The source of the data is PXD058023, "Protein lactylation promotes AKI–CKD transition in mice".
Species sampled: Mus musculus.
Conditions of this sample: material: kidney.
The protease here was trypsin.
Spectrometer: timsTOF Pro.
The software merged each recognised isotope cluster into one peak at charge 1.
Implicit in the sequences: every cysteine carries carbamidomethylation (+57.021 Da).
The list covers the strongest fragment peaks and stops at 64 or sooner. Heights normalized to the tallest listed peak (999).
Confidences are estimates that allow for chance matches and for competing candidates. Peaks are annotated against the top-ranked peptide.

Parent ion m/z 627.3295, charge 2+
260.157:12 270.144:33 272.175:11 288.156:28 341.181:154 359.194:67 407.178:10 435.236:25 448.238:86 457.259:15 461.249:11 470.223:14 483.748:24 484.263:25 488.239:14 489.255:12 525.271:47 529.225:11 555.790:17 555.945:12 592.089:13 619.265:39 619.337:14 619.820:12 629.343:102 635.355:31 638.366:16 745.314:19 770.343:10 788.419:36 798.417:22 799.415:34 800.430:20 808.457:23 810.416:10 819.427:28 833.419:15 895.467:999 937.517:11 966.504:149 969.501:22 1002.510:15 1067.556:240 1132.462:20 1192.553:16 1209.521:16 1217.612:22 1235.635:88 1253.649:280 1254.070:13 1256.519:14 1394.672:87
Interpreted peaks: [(272.175, "y2 +PR"), (435.236, "y3 +Y"), (635.355, "y4 +K[Lactyl]"), (798.417, "y5 +Y"), (895.467, "y6 +P"), (448.238, "y6²⁺"), (966.504, "y7 +A"), (1067.556, "y8 +T"), (288.156, "b3 +SVT"), (359.194, "b4 +A"), (819.427, "b7 +PYK[Lactyl]"), (525.271, "y8-H2O²⁺"), (270.144, "b3-H2O"), (341.181, "b4-H2O"), (1253.649, "precursor")]
Peptide matches:
1. SVTAPYK[Lactyl]YPR | very likely, 90%
Modified residues: lactylation on K7
Formula: C58H88N14O17
Precursor error: -0.6 ppm
Share of listed intensity explained: 72%
Neutral mass: 1252.644 Da
Order taken from the database: S1-V2, P9-R10